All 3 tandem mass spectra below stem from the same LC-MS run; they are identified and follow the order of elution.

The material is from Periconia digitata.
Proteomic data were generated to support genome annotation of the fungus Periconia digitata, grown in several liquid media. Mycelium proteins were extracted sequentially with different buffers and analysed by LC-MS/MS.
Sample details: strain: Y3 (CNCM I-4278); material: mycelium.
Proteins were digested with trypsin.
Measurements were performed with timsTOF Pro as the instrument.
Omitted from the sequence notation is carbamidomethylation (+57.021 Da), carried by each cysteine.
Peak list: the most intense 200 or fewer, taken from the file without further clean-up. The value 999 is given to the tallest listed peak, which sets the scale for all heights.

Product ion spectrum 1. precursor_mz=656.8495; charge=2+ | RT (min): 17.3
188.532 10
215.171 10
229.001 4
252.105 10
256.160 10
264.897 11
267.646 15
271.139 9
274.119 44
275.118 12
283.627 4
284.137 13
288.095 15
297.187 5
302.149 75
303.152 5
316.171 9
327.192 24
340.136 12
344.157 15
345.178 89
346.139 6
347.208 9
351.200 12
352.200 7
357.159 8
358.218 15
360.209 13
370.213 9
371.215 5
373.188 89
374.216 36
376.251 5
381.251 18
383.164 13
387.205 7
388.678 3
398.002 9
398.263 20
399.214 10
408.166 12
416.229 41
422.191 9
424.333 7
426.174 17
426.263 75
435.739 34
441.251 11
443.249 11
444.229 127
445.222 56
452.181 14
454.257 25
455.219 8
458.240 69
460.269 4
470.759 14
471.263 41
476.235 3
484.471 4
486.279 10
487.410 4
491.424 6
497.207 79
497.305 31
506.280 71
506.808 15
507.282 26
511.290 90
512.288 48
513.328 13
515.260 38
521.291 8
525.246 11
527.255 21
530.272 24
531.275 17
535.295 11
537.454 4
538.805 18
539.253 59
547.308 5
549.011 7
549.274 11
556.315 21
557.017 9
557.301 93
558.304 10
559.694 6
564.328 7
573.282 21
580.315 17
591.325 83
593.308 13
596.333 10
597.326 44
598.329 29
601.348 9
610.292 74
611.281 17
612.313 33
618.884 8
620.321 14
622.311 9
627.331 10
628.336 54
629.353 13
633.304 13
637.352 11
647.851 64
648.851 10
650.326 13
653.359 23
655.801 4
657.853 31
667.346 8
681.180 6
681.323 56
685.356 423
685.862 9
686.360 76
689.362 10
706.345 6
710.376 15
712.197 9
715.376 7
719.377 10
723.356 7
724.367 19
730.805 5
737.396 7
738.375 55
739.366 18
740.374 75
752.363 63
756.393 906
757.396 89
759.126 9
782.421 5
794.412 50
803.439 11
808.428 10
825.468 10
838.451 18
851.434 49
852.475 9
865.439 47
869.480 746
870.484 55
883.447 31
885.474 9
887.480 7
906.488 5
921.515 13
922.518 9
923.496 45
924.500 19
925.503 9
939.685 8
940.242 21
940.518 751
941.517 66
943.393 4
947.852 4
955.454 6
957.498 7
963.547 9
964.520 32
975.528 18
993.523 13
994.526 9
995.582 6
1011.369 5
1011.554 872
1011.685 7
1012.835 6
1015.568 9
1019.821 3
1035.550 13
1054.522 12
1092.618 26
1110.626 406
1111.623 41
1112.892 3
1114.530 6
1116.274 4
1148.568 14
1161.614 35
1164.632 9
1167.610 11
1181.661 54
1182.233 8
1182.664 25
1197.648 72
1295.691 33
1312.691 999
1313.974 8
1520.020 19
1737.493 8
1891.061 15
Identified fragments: 511.290 = y4 | 685.356 = y6 +SS | 756.393 = y7 +A | 869.480 = y8 +L | 940.518 = y9 +A | 470.759 = y9^2 | 1011.554 = y10 +A | 506.280 = y10^2 | 1110.626 = y11 +V | 1181.661 = y12 +A | 591.325 = y12^2 | 302.149 = b3 +MAV | 373.188 = b4 +A | 444.229 = b5 +A | 557.301 = b6 +L | 628.336 = b7 +A | 715.376 = b8 +S | 527.255 = b11^2 +SHN | 580.315 = y5-18 | 667.346 = y6-18 | 738.375 = y7-18 | 739.366 = y7-17 | 923.496 = y9-17 | 993.523 = y10-18 | 1092.618 = y11-18 | 547.308 = y11-17^2 | 1164.632 = y12-17 | 284.137 = b3-18 | 1148.568 = b12-18 | 416.229 = a5 | 647.851 = prec-18^2 | 1312.691 = prec | 252.105 = internal-HN | 383.164 = internal-ASSH | 303.152 = b3+i | 558.304 = b6+i | 686.360 = y6+i | 757.396 = y7+i | 870.484 = y8+i | 924.500 = y9-17+i | 925.503 = y9-17+2i | 941.517 = y9+i | 994.526 = y10-18+i | 1111.623 = y11+i | 1182.664 = y12+i
Peptide call: MAVAALASSHNLK (prob. 99%)
Precursor error: -9.5 ppm
Backbone bonds with an ion: 10 of 12
Cleavage: one end was not made by the enzyme

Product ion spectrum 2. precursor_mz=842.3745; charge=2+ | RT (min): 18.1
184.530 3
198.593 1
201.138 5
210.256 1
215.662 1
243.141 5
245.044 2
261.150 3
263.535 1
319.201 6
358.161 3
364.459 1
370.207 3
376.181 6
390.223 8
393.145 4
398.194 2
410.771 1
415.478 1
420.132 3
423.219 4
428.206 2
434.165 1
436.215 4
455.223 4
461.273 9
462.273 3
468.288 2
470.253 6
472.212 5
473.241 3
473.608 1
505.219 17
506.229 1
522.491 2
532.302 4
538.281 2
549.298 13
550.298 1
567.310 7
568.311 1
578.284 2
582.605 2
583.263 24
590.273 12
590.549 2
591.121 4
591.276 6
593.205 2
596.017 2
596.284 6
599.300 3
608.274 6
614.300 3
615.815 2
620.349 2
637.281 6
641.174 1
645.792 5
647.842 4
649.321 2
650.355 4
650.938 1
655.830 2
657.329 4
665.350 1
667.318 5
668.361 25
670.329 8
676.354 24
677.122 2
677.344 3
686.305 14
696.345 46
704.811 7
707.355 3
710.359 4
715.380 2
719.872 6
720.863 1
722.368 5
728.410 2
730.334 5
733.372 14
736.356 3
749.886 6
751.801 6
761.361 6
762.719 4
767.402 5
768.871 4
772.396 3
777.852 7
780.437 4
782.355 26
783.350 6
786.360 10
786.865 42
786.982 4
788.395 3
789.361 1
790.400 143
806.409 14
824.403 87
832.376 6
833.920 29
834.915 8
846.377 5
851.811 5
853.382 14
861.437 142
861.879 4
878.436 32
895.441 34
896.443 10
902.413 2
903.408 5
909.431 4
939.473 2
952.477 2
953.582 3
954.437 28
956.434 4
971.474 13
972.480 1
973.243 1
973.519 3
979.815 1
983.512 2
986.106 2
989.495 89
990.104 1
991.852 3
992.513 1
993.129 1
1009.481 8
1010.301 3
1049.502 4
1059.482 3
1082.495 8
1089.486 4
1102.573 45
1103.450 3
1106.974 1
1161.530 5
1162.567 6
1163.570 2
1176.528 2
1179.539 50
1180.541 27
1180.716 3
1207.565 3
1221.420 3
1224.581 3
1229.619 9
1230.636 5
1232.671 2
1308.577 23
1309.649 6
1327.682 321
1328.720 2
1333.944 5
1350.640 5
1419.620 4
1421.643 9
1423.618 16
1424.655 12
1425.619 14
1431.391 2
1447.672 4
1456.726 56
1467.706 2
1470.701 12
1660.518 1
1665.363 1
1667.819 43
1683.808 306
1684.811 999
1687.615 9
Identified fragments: 596.284 = y6 | 667.318 = y7 +A | 782.355 = y8 +D | 853.382 = y9 +A | 954.437 = y10 +T | 1082.495 = y11 +Q | 1179.539 = y12 +P | 590.273 = y12^2 | 1308.577 = y13 +E | 1423.618 = y14 +D | 376.181 = b3 +LFD | 505.219 = b4 +E | 730.334 = b6 +PQ | 902.413 = b8 +TA | 649.321 = y7-18 | 1161.530 = y12-18 | 645.792 = y13-18^2 | 1180.541 = y12+i
Peptide call: LFDEPQTADASSSSTK (prob. 90%)
Precursor error: -17.3 ppm
Backbone bonds with an ion: 9 of 15
Cleavage: one end was not made by the enzyme

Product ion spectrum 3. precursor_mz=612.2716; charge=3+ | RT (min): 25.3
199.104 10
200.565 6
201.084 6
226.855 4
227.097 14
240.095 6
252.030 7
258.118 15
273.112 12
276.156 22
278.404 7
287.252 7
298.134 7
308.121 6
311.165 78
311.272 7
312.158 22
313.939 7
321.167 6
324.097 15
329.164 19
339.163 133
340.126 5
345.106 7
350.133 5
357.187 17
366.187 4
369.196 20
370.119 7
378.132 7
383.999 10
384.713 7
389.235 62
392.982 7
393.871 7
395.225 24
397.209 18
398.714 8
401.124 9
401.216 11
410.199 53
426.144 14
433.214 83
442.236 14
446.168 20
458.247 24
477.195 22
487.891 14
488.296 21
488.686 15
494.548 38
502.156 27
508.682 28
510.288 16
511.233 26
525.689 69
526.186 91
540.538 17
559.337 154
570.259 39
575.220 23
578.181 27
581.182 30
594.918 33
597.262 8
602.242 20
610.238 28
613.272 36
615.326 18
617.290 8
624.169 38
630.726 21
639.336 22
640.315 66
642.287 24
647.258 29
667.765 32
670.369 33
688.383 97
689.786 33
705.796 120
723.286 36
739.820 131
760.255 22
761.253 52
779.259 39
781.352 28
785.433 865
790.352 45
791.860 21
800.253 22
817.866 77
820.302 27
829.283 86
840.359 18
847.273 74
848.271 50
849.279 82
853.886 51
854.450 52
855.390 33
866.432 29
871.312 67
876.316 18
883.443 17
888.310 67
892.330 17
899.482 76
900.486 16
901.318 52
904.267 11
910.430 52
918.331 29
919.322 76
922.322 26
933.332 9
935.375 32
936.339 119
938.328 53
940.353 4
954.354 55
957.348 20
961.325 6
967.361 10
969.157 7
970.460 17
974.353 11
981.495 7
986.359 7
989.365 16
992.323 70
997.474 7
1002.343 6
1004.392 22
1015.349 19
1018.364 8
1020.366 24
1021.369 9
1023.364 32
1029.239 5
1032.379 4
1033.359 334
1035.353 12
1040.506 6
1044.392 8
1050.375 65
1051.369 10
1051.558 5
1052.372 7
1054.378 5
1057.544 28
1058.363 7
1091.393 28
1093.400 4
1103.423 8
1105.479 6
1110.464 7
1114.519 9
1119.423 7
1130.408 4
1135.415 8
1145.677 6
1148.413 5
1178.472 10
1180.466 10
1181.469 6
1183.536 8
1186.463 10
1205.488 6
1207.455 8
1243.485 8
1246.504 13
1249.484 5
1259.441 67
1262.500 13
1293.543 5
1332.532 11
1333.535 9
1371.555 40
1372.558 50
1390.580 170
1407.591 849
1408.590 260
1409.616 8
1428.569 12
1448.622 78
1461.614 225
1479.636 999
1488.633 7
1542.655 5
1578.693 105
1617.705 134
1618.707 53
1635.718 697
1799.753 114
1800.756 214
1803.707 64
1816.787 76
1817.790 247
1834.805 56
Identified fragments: 276.156 = y2 +EK | 389.235 = y3 +I | 559.337 = y5 +AV | 688.383 = y6 +E | 785.433 = y7 +P | 899.482 = y8 +N | 1057.544 = y10 +SA | 1407.591 = y13 +PE[+52.9115]A | 739.820 = y14^2 +A | 817.866 = y16^2 +GV | 201.084 = b2 +EA | 936.339 = b10 | 1050.375 = b11 +N | 670.369 = y6-18 | 384.713 = y7-17^2 | 1040.506 = y10-17 | 647.258 = y12-17^2 | 1390.580 = y13-17 | 1461.614 = y14-17 | 1617.705 = y16-17 | 240.095 = b3-18 | 339.163 = b4-18 | 410.199 = b5-18 | 760.255 = b8-18 | 847.273 = b9-18 | 918.331 = b10-18 | 1033.359 = b11-17 | 1130.408 = b12-17 | 1259.441 = b13-17 | 1428.569 = b15-18 | 1542.655 = b16-17 | 1834.805 = prec | 397.209 = internal-PEAV | 510.288 = internal-PEAVI | 639.336 = internal-PEAVIE | 848.271 = b9-18+i | 900.486 = y8+i | 1051.369 = b11+i | 1052.372 = b11+2i | 1408.590 = y13+i | 1618.707 = y16-17+i
Peptide call: EAGVAPEASANPEAVIEK with an iron(III) ion in place of three protons (+52.911 Da) (unlocalised) (prob. 90%)